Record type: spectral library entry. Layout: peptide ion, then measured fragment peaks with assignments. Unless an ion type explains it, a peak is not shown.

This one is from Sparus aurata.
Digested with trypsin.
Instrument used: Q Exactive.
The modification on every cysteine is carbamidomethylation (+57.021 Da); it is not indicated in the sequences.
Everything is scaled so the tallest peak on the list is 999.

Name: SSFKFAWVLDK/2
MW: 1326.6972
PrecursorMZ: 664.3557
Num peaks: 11
120.0812 306 Imm-F
129.1025 966 y1-H2O
130.0864 478 y1-NH3
147.1128 683 y1
159.0916 249 Imm-W
262.1397 999 y2
375.2246 440 y3
597.3037 287 b5
668.3402 576 b6
854.4185 765 b7
953.4873 431 b8
How sure: 0.99

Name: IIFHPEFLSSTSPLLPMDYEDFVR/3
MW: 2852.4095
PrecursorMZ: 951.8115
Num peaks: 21
211.1437 180 int. PL
298.1765 47 int. SPL
344.1264 97 int. PMD
421.2549 75 y3
511.3016 126 b4
536.2827 71 y4
828.3893 221 y6
884.4652 59 b7
885.4733 66 b7 isotope
943.4147 161 y7
997.5491 142 b8
1066.5667 61 b9-H2O
1074.4556 117 y8
1084.5789 86 b9
1171.5065 999 y9
1284.5961 70 y10
1341.6783 63 b12-H2O
1342.6787 73 b12-H2O isotope
1359.6897 86 b12
1494.7266 146 y12
1569.8248 89 b14
How sure: 0.99

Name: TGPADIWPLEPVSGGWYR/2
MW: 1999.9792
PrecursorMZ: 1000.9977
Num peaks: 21
169.0975 39 int. PA
175.1188 39 y1
226.1183 27 int. GPA
256.1287 31 b3
284.1237 182 int. PAD
299.1711 33 a4
327.1655 56 b4
341.1445 96 int. GPAD
397.2073 40 int. PADI
424.1816 249 b5-H2O
442.1918 154 b5
537.2648 40 b6-H2O
555.2762 50 b6
723.3437 62 b7-H2O
725.3360 70 y6
741.3564 69 b7
921.4570 319 y8
1050.5011 49 y9
1163.5815 69 y10
1260.6357 999 y11
1446.7148 388 y12
How sure: 0.99

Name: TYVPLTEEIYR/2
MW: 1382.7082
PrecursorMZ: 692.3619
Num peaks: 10
175.1191 71 y1
183.1489 186 int. PL-CO
211.1434 104 int. PL
237.1226 999 a2
265.1178 676 b2
510.7676 98 y8^2+
580.3068 142 y4
810.3950 237 y6
923.4755 100 y7
1020.5333 760 y8
How sure: 0.99